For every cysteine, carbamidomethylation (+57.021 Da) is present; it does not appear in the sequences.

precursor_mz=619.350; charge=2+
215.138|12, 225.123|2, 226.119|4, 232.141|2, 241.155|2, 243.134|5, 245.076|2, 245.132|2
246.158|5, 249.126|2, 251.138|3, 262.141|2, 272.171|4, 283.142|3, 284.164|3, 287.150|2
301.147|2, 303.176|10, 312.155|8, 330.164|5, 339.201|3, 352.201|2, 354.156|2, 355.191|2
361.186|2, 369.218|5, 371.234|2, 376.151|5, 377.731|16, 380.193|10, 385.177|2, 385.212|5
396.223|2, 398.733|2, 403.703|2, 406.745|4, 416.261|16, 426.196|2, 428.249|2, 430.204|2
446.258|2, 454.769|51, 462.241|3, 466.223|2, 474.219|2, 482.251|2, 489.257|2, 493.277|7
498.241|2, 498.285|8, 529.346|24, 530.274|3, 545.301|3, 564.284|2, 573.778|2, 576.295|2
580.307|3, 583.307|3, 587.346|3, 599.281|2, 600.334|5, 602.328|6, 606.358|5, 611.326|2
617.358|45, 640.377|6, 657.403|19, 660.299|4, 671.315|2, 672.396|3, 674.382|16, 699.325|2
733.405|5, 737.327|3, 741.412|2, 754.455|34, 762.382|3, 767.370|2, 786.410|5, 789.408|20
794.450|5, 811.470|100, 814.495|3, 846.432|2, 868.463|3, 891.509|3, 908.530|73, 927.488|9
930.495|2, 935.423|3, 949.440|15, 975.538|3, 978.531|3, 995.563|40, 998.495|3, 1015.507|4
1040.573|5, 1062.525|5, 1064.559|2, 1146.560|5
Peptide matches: {"EISPGPQIIQR": 0.99}
Elemental formula: C54H92N16O17
Calculated monoisotopic mass: 1236.6826 Da
Matched intensity: 62%
Bond coverage: 8 of 10
Measured neutral mass: 1236.685 Da
Residues the ladder does not order: E1-I2, Q10-R11
Assignments: a2 = 215.138; b2-H2O = 225.123; internal PQ = 226.119; b2 = 243.134; y2 = 303.176; b3-H2O = 312.155; b3 = 330.164; internal PQI = 339.201; y6-NH3^2 = 369.218; y6^2 = 377.731; internal PGPQ = 380.193; internal GPQI = 396.223; y3 = 416.261; y8-NH3^2 = 446.258; y8^2 = 454.769; b5-H2O = 466.223; internal PGPQI = 493.277; y9^2 = 498.285; y4 = 529.346; internal PGPQII = 606.358; y5-NH3 = 640.377; y5 = 657.403; y6 = 754.455; y7-NH3 = 794.450; y7 = 811.470; y8-NH3 = 891.509; y8 = 908.530; y9-NH3 = 978.531; y9 = 995.563

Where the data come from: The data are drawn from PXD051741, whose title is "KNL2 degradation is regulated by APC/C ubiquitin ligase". Origin (species): Arabidopsis thaliana. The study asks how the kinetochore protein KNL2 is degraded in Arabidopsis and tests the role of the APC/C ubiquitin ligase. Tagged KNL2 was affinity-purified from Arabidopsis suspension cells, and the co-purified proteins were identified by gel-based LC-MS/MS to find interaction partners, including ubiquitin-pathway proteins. The sample: extract: IgG bead affinity purification, in-gel tryptic digest. Enzyme: trypsin. Data acquired on maXis.